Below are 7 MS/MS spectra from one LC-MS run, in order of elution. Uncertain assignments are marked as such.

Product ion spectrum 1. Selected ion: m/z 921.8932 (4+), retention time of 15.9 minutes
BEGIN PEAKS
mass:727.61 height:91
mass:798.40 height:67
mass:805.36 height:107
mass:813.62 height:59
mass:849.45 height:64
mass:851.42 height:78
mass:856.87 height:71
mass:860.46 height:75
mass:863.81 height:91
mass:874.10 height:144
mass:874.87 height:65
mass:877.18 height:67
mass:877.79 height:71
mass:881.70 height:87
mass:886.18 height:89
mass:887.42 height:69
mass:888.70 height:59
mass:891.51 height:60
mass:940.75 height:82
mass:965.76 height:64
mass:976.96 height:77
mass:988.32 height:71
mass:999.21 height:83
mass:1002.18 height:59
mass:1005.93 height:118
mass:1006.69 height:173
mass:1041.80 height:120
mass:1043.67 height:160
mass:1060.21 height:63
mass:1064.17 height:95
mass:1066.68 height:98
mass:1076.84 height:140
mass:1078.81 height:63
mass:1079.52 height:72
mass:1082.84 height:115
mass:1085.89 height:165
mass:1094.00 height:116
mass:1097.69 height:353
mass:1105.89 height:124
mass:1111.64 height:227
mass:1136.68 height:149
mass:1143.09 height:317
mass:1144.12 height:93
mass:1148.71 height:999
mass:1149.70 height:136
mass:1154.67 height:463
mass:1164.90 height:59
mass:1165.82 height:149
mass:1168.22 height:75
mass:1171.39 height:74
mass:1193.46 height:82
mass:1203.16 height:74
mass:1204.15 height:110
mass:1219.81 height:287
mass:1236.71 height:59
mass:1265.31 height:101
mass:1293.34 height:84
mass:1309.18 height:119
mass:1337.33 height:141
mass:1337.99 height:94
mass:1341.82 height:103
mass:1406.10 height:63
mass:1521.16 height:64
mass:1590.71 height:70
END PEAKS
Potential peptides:
1) SHQSSYGQHGSGSSQSSGYGQHGSSSGQTFGFGQ[Deamidated]HR (confidence 60%)
2) SHQSSYGQHGSGSSQSSGYGQHGSSSGQ[Deamidated]TFGFGQHR (confidence 15%)
3) SHQSSYGQHGSGSSQSSGYGQ[Deamidated]HGSSSGQTFGFGQHR (confidence 5%)
4) another sequence or form (confidence 20%)
The doubt is over which residue is modified.
Identified fragments for the first candidate:
BEGIN PEAKS
mass:727.61 height:91 label:y14++
mass:798.40 height:67 label:n/a
mass:805.36 height:107 label:n/a
mass:813.62 height:59 label:n/a
mass:849.45 height:64 label:y7
mass:851.42 height:78 label:n/a
mass:856.87 height:71 label:n/a
mass:860.46 height:75 label:n/a
mass:863.81 height:91 label:n/a
mass:874.10 height:144 label:b18++
mass:874.87 height:65 label:n/a
mass:877.18 height:67 label:n/a
mass:877.79 height:71 label:n/a
mass:881.70 height:87 label:n/a
mass:886.18 height:89 label:n/a
mass:887.42 height:69 label:n/a
mass:888.70 height:59 label:n/a
mass:891.51 height:60 label:n/a
mass:940.75 height:82 label:n/a
mass:965.76 height:64 label:n/a
mass:976.96 height:77 label:n/a
mass:988.32 height:71 label:n/a
mass:999.21 height:83 label:n/a
mass:1002.18 height:59 label:n/a
mass:1005.93 height:118 label:n/a
mass:1006.69 height:173 label:n/a
mass:1041.80 height:120 label:y20++
mass:1043.67 height:160 label:n/a
mass:1060.21 height:63 label:n/a
mass:1064.17 height:95 label:n/a
mass:1066.68 height:98 label:n/a
mass:1076.84 height:140 label:n/a
mass:1078.81 height:63 label:n/a
mass:1079.52 height:72 label:n/a
mass:1082.84 height:115 label:n/a
mass:1085.89 height:165 label:y21++
mass:1094.00 height:116 label:n/a
mass:1097.69 height:353 label:n/a
mass:1105.89 height:124 label:n/a
mass:1111.64 height:227 label:y33+++
mass:1136.68 height:149 label:n/a
mass:1143.09 height:317 label:n/a
mass:1144.12 height:93 label:n/a
mass:1148.71 height:999 label:n/a
mass:1149.70 height:136 label:n/a
mass:1154.67 height:463 label:n/a
mass:1164.90 height:59 label:n/a
mass:1165.82 height:149 label:n/a
mass:1168.22 height:75 label:n/a
mass:1171.39 height:74 label:n/a
mass:1193.46 height:82 label:y23++
mass:1203.16 height:74 label:n/a
mass:1204.15 height:110 label:n/a
mass:1219.81 height:287 label:n/a
mass:1236.71 height:59 label:y24++
mass:1265.31 height:101 label:y25++
mass:1293.34 height:84 label:n/a
mass:1309.18 height:119 label:n/a
mass:1337.33 height:141 label:y27++
mass:1337.99 height:94 label:n/a
mass:1341.82 height:103 label:n/a
mass:1406.10 height:63 label:n/a
mass:1521.16 height:64 label:n/a
mass:1590.71 height:70 label:y15
END PEAKS

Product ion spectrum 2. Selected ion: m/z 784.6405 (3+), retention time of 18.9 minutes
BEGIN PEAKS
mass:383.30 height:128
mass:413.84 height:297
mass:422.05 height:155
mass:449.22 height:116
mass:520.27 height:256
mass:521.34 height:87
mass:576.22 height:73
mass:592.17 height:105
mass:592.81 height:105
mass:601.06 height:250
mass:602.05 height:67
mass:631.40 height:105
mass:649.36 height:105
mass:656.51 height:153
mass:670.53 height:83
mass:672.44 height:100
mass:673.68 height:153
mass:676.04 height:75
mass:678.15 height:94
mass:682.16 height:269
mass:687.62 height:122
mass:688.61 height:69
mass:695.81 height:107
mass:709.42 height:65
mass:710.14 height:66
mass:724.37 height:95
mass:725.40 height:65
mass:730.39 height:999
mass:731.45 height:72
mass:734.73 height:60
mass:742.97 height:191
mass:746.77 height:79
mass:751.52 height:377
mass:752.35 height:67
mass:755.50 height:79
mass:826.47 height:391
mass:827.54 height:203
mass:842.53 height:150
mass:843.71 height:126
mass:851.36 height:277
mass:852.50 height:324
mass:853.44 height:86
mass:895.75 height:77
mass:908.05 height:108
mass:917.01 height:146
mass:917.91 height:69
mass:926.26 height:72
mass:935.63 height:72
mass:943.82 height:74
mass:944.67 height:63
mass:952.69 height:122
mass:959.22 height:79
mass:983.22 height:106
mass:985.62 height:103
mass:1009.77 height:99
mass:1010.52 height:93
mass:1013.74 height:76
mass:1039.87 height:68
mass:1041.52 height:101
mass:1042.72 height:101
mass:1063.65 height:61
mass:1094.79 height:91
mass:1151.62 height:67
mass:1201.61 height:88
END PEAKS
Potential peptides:
1) RLLC[Carbamidomethyl]N[Ammonia-loss]GDNDC[Carbamidomethyl]GDQSDEANC[Carbamidomethyl]R (confidence 35%)
2) RLLC[Carbamidomethyl]NGDN[Ammonia-loss]DC[Carbamidomethyl]GDQSDEANC[Carbamidomethyl]R (confidence 35%)
3) another sequence or form (confidence 30%)
The doubt is over which residue is modified.
Identified fragments for the first candidate:
BEGIN PEAKS
mass:383.30 height:128 label:b3
mass:413.84 height:297 label:n/a
mass:422.05 height:155 label:n/a
mass:449.22 height:116 label:y3
mass:520.27 height:256 label:y4
mass:521.34 height:87 label:n/a
mass:576.22 height:73 label:y10++
mass:592.17 height:105 label:n/a
mass:592.81 height:105 label:n/a
mass:601.06 height:250 label:n/a
mass:602.05 height:67 label:n/a
mass:631.40 height:105 label:n/a
mass:649.36 height:105 label:y5
mass:656.51 height:153 label:y11++
mass:670.53 height:83 label:n/a
mass:672.44 height:100 label:n/a
mass:673.68 height:153 label:n/a
mass:676.04 height:75 label:n/a
mass:678.15 height:94 label:n/a
mass:682.16 height:269 label:n/a
mass:687.62 height:122 label:b12++
mass:688.61 height:69 label:n/a
mass:695.81 height:107 label:n/a
mass:709.42 height:65 label:n/a
mass:710.14 height:66 label:n/a
mass:724.37 height:95 label:n/a
mass:725.40 height:65 label:n/a
mass:730.39 height:999 label:n/a
mass:731.45 height:72 label:n/a
mass:734.73 height:60 label:n/a
mass:742.97 height:191 label:n/a
mass:746.77 height:79 label:n/a
mass:751.52 height:377 label:b13++
mass:752.35 height:67 label:n/a
mass:755.50 height:79 label:n/a
mass:826.47 height:391 label:n/a
mass:827.54 height:203 label:n/a
mass:842.53 height:150 label:n/a
mass:843.71 height:126 label:n/a
mass:851.36 height:277 label:y7
mass:852.50 height:324 label:b15++
mass:853.44 height:86 label:n/a
mass:895.75 height:77 label:n/a
mass:908.05 height:108 label:b16-H2O++
mass:917.01 height:146 label:b16++
mass:917.91 height:69 label:n/a
mass:926.26 height:72 label:b8
mass:935.63 height:72 label:n/a
mass:943.82 height:74 label:n/a
mass:944.67 height:63 label:n/a
mass:952.69 height:122 label:b17++
mass:959.22 height:79 label:n/a
mass:983.22 height:106 label:n/a
mass:985.62 height:103 label:y17++
mass:1009.77 height:99 label:b18++
mass:1010.52 height:93 label:n/a
mass:1013.74 height:76 label:n/a
mass:1039.87 height:68 label:n/a
mass:1041.52 height:101 label:b9
mass:1042.72 height:101 label:n/a
mass:1063.65 height:61 label:n/a
mass:1094.79 height:91 label:n/a
mass:1151.62 height:67 label:y10
mass:1201.61 height:88 label:b10
END PEAKS

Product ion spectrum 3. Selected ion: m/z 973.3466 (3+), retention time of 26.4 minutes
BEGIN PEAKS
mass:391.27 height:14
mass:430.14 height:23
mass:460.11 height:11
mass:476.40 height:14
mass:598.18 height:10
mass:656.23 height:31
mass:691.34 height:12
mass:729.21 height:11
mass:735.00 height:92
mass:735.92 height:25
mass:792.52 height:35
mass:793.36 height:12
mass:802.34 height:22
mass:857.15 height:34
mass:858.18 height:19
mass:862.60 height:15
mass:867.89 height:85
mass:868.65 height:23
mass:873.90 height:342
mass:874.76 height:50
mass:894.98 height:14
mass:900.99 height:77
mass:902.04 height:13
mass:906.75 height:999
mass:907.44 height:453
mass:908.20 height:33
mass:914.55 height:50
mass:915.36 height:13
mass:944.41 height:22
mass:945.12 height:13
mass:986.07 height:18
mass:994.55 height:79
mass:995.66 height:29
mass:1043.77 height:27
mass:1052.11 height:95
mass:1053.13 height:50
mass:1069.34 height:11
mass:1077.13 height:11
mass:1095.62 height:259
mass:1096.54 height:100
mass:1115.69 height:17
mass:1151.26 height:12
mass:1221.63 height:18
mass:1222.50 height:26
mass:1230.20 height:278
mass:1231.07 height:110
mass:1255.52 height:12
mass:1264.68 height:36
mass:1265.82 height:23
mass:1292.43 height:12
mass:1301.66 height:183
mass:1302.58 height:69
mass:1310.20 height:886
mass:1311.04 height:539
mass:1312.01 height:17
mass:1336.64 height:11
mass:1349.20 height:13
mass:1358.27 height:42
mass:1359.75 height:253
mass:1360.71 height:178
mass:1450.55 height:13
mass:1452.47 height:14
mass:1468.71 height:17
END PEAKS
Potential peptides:
1) SLVC[Carbamidomethyl]N[Ammonia-loss]GDSDC[Carbamidomethyl]DEDSADEDRC[Carbamidomethyl]EDSER (confidence 70%)
2) another sequence or form (confidence 30%)
Identified fragments:
BEGIN PEAKS
mass:391.27 height:14 label:n/a
mass:430.14 height:23 label:n/a
mass:460.11 height:11 label:n/a
mass:476.40 height:14 label:n/a
mass:598.18 height:10 label:n/a
mass:656.23 height:31 label:n/a
mass:691.34 height:12 label:n/a
mass:729.21 height:11 label:n/a
mass:735.00 height:92 label:y12++
mass:735.92 height:25 label:n/a
mass:792.52 height:35 label:y13++
mass:793.36 height:12 label:n/a
mass:802.34 height:22 label:n/a
mass:857.15 height:34 label:y14++
mass:858.18 height:19 label:n/a
mass:862.60 height:15 label:n/a
mass:867.89 height:85 label:y22-H2O+++
mass:868.65 height:23 label:n/a
mass:873.90 height:342 label:y22+++
mass:874.76 height:50 label:n/a
mass:894.98 height:14 label:n/a
mass:900.99 height:77 label:n/a
mass:902.04 height:13 label:n/a
mass:906.75 height:999 label:y23+++
mass:907.44 height:453 label:n/a
mass:908.20 height:33 label:n/a
mass:914.55 height:50 label:y15++
mass:915.36 height:13 label:n/a
mass:944.41 height:22 label:y24+++
mass:945.12 height:13 label:n/a
mass:986.07 height:18 label:n/a
mass:994.55 height:79 label:y16++
mass:995.66 height:29 label:n/a
mass:1043.77 height:27 label:n/a
mass:1052.11 height:95 label:y17++
mass:1053.13 height:50 label:n/a
mass:1069.34 height:11 label:n/a
mass:1077.13 height:11 label:n/a
mass:1095.62 height:259 label:y18++
mass:1096.54 height:100 label:n/a
mass:1115.69 height:17 label:n/a
mass:1151.26 height:12 label:n/a
mass:1221.63 height:18 label:n/a
mass:1222.50 height:26 label:n/a
mass:1230.20 height:278 label:y21++
mass:1231.07 height:110 label:n/a
mass:1255.52 height:12 label:n/a
mass:1264.68 height:36 label:b22++
mass:1265.82 height:23 label:n/a
mass:1292.43 height:12 label:n/a
mass:1301.66 height:183 label:n/a
mass:1302.58 height:69 label:n/a
mass:1310.20 height:886 label:y22++
mass:1311.04 height:539 label:n/a
mass:1312.01 height:17 label:n/a
mass:1336.64 height:11 label:n/a
mass:1349.20 height:13 label:n/a
mass:1358.27 height:42 label:n/a
mass:1359.75 height:253 label:y23++
mass:1360.71 height:178 label:n/a
mass:1450.55 height:13 label:n/a
mass:1452.47 height:14 label:n/a
mass:1468.71 height:17 label:n/a
END PEAKS

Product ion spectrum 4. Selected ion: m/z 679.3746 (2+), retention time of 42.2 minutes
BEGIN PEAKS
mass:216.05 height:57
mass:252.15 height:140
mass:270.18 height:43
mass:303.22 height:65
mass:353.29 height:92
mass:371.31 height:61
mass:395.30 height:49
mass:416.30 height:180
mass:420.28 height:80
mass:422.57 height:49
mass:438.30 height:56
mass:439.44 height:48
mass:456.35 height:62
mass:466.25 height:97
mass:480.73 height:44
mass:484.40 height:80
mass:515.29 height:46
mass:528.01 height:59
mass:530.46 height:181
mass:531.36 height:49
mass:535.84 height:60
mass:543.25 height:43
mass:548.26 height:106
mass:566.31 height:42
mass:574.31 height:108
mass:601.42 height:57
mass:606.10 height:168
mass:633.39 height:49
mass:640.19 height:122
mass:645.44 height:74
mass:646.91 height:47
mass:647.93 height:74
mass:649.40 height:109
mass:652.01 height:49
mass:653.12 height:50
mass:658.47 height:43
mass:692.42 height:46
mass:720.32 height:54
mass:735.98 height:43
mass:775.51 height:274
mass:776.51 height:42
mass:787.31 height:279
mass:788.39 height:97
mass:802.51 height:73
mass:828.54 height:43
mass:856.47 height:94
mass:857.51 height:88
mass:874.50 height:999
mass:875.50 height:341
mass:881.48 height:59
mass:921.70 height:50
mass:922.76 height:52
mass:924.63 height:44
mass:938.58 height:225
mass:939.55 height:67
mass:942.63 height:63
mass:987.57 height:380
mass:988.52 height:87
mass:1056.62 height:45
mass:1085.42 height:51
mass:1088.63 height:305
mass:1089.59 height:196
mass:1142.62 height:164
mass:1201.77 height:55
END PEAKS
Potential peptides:
1) [Formyl]-KLTISEQNIQR (confidence 85%)
2) another sequence or form (confidence 15%)
Identified fragments:
BEGIN PEAKS
mass:216.05 height:57 label:n/a
mass:252.15 height:140 label:b2-H2O
mass:270.18 height:43 label:b2
mass:303.22 height:65 label:y2
mass:353.29 height:92 label:b3-H2O
mass:371.31 height:61 label:b3
mass:395.30 height:49 label:n/a
mass:416.30 height:180 label:y3
mass:420.28 height:80 label:n/a
mass:422.57 height:49 label:n/a
mass:438.30 height:56 label:n/a
mass:439.44 height:48 label:n/a
mass:456.35 height:62 label:a4
mass:466.25 height:97 label:b4-H2O
mass:480.73 height:44 label:n/a
mass:484.40 height:80 label:b4
mass:515.29 height:46 label:n/a
mass:528.01 height:59 label:n/a
mass:530.46 height:181 label:y4
mass:531.36 height:49 label:y4 13C
mass:535.84 height:60 label:n/a
mass:543.25 height:43 label:n/a
mass:548.26 height:106 label:n/a
mass:566.31 height:42 label:n/a
mass:574.31 height:108 label:n/a
mass:601.42 height:57 label:y10++
mass:606.10 height:168 label:n/a
mass:633.39 height:49 label:n/a
mass:640.19 height:122 label:n/a
mass:645.44 height:74 label:n/a
mass:646.91 height:47 label:n/a
mass:647.93 height:74 label:n/a
mass:649.40 height:109 label:n/a
mass:652.01 height:49 label:n/a
mass:653.12 height:50 label:n/a
mass:658.47 height:43 label:y5
mass:692.42 height:46 label:n/a
mass:720.32 height:54 label:n/a
mass:735.98 height:43 label:n/a
mass:775.51 height:274 label:n/a
mass:776.51 height:42 label:n/a
mass:787.31 height:279 label:y6
mass:788.39 height:97 label:y6 13C
mass:802.51 height:73 label:n/a
mass:828.54 height:43 label:b7
mass:856.47 height:94 label:y7-H2O
mass:857.51 height:88 label:n/a
mass:874.50 height:999 label:y7
mass:875.50 height:341 label:y7 13C
mass:881.48 height:59 label:n/a
mass:921.70 height:50 label:n/a
mass:922.76 height:52 label:n/a
mass:924.63 height:44 label:b8-H2O
mass:938.58 height:225 label:n/a
mass:939.55 height:67 label:n/a
mass:942.63 height:63 label:b8
mass:987.57 height:380 label:y8
mass:988.52 height:87 label:y8 13C
mass:1056.62 height:45 label:n/a
mass:1085.42 height:51 label:n/a
mass:1088.63 height:305 label:y9
mass:1089.59 height:196 label:y9 13C
mass:1142.62 height:164 label:n/a
mass:1201.77 height:55 label:y10
END PEAKS

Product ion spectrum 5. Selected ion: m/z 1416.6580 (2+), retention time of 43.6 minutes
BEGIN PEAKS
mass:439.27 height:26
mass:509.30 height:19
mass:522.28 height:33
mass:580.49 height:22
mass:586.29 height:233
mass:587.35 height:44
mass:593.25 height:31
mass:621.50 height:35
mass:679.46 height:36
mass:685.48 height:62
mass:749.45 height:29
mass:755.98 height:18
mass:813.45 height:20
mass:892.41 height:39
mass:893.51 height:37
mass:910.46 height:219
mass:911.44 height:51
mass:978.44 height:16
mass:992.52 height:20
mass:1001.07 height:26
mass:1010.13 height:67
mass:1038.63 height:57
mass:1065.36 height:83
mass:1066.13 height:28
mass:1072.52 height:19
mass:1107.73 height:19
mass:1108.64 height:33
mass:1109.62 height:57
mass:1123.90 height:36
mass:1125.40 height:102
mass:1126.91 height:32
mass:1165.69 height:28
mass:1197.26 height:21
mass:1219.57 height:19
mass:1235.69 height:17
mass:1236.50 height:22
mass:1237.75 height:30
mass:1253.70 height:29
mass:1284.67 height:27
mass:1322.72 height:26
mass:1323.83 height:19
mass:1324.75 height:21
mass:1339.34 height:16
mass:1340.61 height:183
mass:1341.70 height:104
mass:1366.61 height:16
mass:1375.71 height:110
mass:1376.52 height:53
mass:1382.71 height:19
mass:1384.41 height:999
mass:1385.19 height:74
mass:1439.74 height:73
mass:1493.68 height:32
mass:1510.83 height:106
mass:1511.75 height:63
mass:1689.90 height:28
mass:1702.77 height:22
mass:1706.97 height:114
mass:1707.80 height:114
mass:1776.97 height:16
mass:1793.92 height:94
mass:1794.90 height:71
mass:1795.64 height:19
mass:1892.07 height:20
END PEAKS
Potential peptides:
1) QAQQMVQPQSPVAVSQSKPGC[Carbamidomethyl]YDNGK (confidence 90%)
Identified fragments:
BEGIN PEAKS
mass:439.27 height:26 label:b4-NH3
mass:509.30 height:19 label:n/a
mass:522.28 height:33 label:n/a
mass:580.49 height:22 label:n/a
mass:586.29 height:233 label:n/a
mass:587.35 height:44 label:n/a
mass:593.25 height:31 label:n/a
mass:621.50 height:35 label:n/a
mass:679.46 height:36 label:n/a
mass:685.48 height:62 label:n/a
mass:749.45 height:29 label:n/a
mass:755.98 height:18 label:n/a
mass:813.45 height:20 label:y7
mass:892.41 height:39 label:y8-H2O
mass:893.51 height:37 label:n/a
mass:910.46 height:219 label:y8
mass:911.44 height:51 label:n/a
mass:978.44 height:16 label:n/a
mass:992.52 height:20 label:n/a
mass:1001.07 height:26 label:n/a
mass:1010.13 height:67 label:y19++
mass:1038.63 height:57 label:y9
mass:1065.36 height:83 label:y20-H2O++
mass:1066.13 height:28 label:n/a
mass:1072.52 height:19 label:n/a
mass:1107.73 height:19 label:n/a
mass:1108.64 height:33 label:n/a
mass:1109.62 height:57 label:b10-NH3
mass:1123.90 height:36 label:y21++
mass:1125.40 height:102 label:y10
mass:1126.91 height:32 label:n/a
mass:1165.69 height:28 label:n/a
mass:1197.26 height:21 label:n/a
mass:1219.57 height:19 label:n/a
mass:1235.69 height:17 label:n/a
mass:1236.50 height:22 label:y11-NH3
mass:1237.75 height:30 label:n/a
mass:1253.70 height:29 label:y11
mass:1284.67 height:27 label:n/a
mass:1322.72 height:26 label:n/a
mass:1323.83 height:19 label:n/a
mass:1324.75 height:21 label:n/a
mass:1339.34 height:16 label:n/a
mass:1340.61 height:183 label:y12
mass:1341.70 height:104 label:y12 13C
mass:1366.61 height:16 label:n/a
mass:1375.71 height:110 label:b13-H2O
mass:1376.52 height:53 label:b13-H2O 13C
mass:1382.71 height:19 label:n/a
mass:1384.41 height:999 label:n/a
mass:1385.19 height:74 label:n/a
mass:1439.74 height:73 label:y13
mass:1493.68 height:32 label:y14-NH3
mass:1510.83 height:106 label:y14
mass:1511.75 height:63 label:y14 13C
mass:1689.90 height:28 label:n/a
mass:1702.77 height:22 label:n/a
mass:1706.97 height:114 label:y16
mass:1707.80 height:114 label:n/a
mass:1776.97 height:16 label:n/a
mass:1793.92 height:94 label:y17
mass:1794.90 height:71 label:n/a
mass:1795.64 height:19 label:n/a
mass:1892.07 height:20 label:n/a
END PEAKS

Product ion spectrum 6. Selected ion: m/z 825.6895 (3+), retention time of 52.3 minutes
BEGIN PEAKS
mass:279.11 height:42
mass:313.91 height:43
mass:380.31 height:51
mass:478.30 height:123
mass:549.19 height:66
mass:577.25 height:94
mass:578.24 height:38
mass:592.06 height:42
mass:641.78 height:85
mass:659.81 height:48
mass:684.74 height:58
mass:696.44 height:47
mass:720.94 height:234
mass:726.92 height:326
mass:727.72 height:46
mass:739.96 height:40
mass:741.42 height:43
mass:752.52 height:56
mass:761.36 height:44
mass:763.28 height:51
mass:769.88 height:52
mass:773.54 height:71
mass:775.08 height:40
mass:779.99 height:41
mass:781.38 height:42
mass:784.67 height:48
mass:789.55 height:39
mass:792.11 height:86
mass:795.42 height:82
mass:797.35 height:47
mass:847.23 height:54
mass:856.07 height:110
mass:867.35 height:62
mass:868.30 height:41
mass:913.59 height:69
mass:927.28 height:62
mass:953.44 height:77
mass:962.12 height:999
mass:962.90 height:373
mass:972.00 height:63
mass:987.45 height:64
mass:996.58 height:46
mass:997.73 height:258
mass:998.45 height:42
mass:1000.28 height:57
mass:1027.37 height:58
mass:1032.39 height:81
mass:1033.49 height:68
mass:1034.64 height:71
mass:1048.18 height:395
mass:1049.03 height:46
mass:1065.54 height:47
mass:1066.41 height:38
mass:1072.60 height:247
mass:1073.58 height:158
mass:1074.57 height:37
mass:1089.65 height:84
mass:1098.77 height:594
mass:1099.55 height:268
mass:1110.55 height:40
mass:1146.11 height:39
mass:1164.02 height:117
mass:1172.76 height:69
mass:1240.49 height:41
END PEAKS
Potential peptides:
1) MFTTAPDQ[Deamidated]VDKEDEDFQESNK (confidence 55%)
2) MFTTAPDQVDKEDEDFQESNK with an M+1 precursor (confidence 30%)
3) another sequence or form (confidence 15%)
The extra dalton could be deamidation or an isotope peak.
Identified fragments for the first candidate:
BEGIN PEAKS
mass:279.11 height:42 label:b2
mass:313.91 height:43 label:n/a
mass:380.31 height:51 label:b3
mass:478.30 height:123 label:n/a
mass:549.19 height:66 label:n/a
mass:577.25 height:94 label:n/a
mass:578.24 height:38 label:n/a
mass:592.06 height:42 label:n/a
mass:641.78 height:85 label:n/a
mass:659.81 height:48 label:n/a
mass:684.74 height:58 label:y11++
mass:696.44 height:47 label:n/a
mass:720.94 height:234 label:n/a
mass:726.92 height:326 label:n/a
mass:727.72 height:46 label:n/a
mass:739.96 height:40 label:n/a
mass:741.42 height:43 label:n/a
mass:752.52 height:56 label:y6
mass:761.36 height:44 label:n/a
mass:763.28 height:51 label:n/a
mass:769.88 height:52 label:n/a
mass:773.54 height:71 label:n/a
mass:775.08 height:40 label:n/a
mass:779.99 height:41 label:n/a
mass:781.38 height:42 label:n/a
mass:784.67 height:48 label:n/a
mass:789.55 height:39 label:n/a
mass:792.11 height:86 label:y13++
mass:795.42 height:82 label:n/a
mass:797.35 height:47 label:n/a
mass:847.23 height:54 label:n/a
mass:856.07 height:110 label:n/a
mass:867.35 height:62 label:y7
mass:868.30 height:41 label:y7 13C
mass:913.59 height:69 label:n/a
mass:927.28 height:62 label:n/a
mass:953.44 height:77 label:n/a
mass:962.12 height:999 label:y16++
mass:962.90 height:373 label:n/a
mass:972.00 height:63 label:n/a
mass:987.45 height:64 label:n/a
mass:996.58 height:46 label:y8
mass:997.73 height:258 label:y17++
mass:998.45 height:42 label:n/a
mass:1000.28 height:57 label:n/a
mass:1027.37 height:58 label:n/a
mass:1032.39 height:81 label:n/a
mass:1033.49 height:68 label:n/a
mass:1034.64 height:71 label:n/a
mass:1048.18 height:395 label:y18++
mass:1049.03 height:46 label:n/a
mass:1065.54 height:47 label:n/a
mass:1066.41 height:38 label:n/a
mass:1072.60 height:247 label:n/a
mass:1073.58 height:158 label:n/a
mass:1074.57 height:37 label:n/a
mass:1089.65 height:84 label:n/a
mass:1098.77 height:594 label:y19++
mass:1099.55 height:268 label:n/a
mass:1110.55 height:40 label:n/a
mass:1146.11 height:39 label:n/a
mass:1164.02 height:117 label:n/a
mass:1172.76 height:69 label:y20++
mass:1240.49 height:41 label:y10
END PEAKS

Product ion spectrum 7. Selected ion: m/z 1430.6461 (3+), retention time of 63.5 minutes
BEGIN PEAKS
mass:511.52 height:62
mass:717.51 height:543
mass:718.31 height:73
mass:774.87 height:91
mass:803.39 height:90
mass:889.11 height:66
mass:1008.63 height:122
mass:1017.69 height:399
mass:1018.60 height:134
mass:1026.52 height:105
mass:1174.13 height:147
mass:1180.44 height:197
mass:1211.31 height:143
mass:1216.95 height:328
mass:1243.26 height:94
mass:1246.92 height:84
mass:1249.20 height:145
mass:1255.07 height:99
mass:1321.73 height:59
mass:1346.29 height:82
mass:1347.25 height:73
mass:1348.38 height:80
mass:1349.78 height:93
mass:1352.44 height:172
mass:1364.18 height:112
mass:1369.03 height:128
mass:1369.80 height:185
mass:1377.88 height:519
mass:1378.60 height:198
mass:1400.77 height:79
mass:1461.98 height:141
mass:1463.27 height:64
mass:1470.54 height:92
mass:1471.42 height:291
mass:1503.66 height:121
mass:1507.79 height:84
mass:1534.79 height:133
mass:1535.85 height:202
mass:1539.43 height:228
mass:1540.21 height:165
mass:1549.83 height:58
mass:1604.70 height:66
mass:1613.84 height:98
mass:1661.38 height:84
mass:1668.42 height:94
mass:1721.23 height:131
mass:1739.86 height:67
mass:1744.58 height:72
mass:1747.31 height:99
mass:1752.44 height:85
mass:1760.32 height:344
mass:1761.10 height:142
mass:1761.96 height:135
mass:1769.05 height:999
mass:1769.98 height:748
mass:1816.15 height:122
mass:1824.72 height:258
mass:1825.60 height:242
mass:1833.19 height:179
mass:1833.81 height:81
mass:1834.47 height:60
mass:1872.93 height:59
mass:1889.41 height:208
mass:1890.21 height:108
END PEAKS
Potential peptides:
1) YAYLLQPSQFHGEPC[Carbamidomethyl]NFSDKEVEDC[Carbamidomethyl]VTNRPC[Carbamidomethyl]GSQVR with an M+2 precursor (confidence 75%)
2) YAYLLQPSQFHGEPC[Carbamidomethyl]N[Deamidated]FSDKEVEDC[Carbamidomethyl]VTNRPC[Carbamidomethyl]GSQVR with an M+1 precursor (confidence 5%)
3) another sequence or form (confidence 20%)
The extra dalton could be deamidation or an isotope peak.
Identified fragments for the first candidate:
BEGIN PEAKS
mass:511.52 height:62 label:b4
mass:717.51 height:543 label:n/a
mass:718.31 height:73 label:n/a
mass:774.87 height:91 label:y13++
mass:803.39 height:90 label:y7
mass:889.11 height:66 label:y15++
mass:1008.63 height:122 label:n/a
mass:1017.69 height:399 label:y17++
mass:1018.60 height:134 label:n/a
mass:1026.52 height:105 label:n/a
mass:1174.13 height:147 label:n/a
mass:1180.44 height:197 label:n/a
mass:1211.31 height:143 label:n/a
mass:1216.95 height:328 label:n/a
mass:1243.26 height:94 label:n/a
mass:1246.92 height:84 label:n/a
mass:1249.20 height:145 label:y21++
mass:1255.07 height:99 label:n/a
mass:1321.73 height:59 label:n/a
mass:1346.29 height:82 label:n/a
mass:1347.25 height:73 label:n/a
mass:1348.38 height:80 label:n/a
mass:1349.78 height:93 label:n/a
mass:1352.44 height:172 label:n/a
mass:1364.18 height:112 label:n/a
mass:1369.03 height:128 label:n/a
mass:1369.80 height:185 label:n/a
mass:1377.88 height:519 label:y23++
mass:1378.60 height:198 label:n/a
mass:1400.77 height:79 label:n/a
mass:1461.98 height:141 label:n/a
mass:1463.27 height:64 label:n/a
mass:1470.54 height:92 label:y25++
mass:1471.42 height:291 label:n/a
mass:1503.66 height:121 label:n/a
mass:1507.79 height:84 label:n/a
mass:1534.79 height:133 label:b13
mass:1535.85 height:202 label:n/a
mass:1539.43 height:228 label:y26++
mass:1540.21 height:165 label:n/a
mass:1549.83 height:58 label:n/a
mass:1604.70 height:66 label:n/a
mass:1613.84 height:98 label:b14-H2O
mass:1661.38 height:84 label:n/a
mass:1668.42 height:94 label:n/a
mass:1721.23 height:131 label:n/a
mass:1739.86 height:67 label:n/a
mass:1744.58 height:72 label:n/a
mass:1747.31 height:99 label:n/a
mass:1752.44 height:85 label:n/a
mass:1760.32 height:344 label:n/a
mass:1761.10 height:142 label:n/a
mass:1761.96 height:135 label:n/a
mass:1769.05 height:999 label:y30++
mass:1769.98 height:748 label:n/a
mass:1816.15 height:122 label:n/a
mass:1824.72 height:258 label:n/a
mass:1825.60 height:242 label:n/a
mass:1833.19 height:179 label:y31++
mass:1833.81 height:81 label:n/a
mass:1834.47 height:60 label:n/a
mass:1872.93 height:59 label:n/a
mass:1889.41 height:208 label:y32++
mass:1890.21 height:108 label:n/a
END PEAKS

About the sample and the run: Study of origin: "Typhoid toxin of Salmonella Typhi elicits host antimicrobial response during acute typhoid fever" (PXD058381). The sample material stems from Homo sapiens. Plasma proteomics of human participants challenged with wild-type toxigenic or toxin-negative Salmonella Typhi, compared with uninfected baseline samples. The study asks which host proteins are released in response to typhoid toxin during bacteraemia. Recorded for this sample: material: blood plasma, immunodepleted of 14 abundant proteins. The enzyme used for digestion was trypsin. Fragment spectra were generated by CID and measured on LTQ Orbitrap Elite. Expect fragment mass errors of up to 0.5 m/z.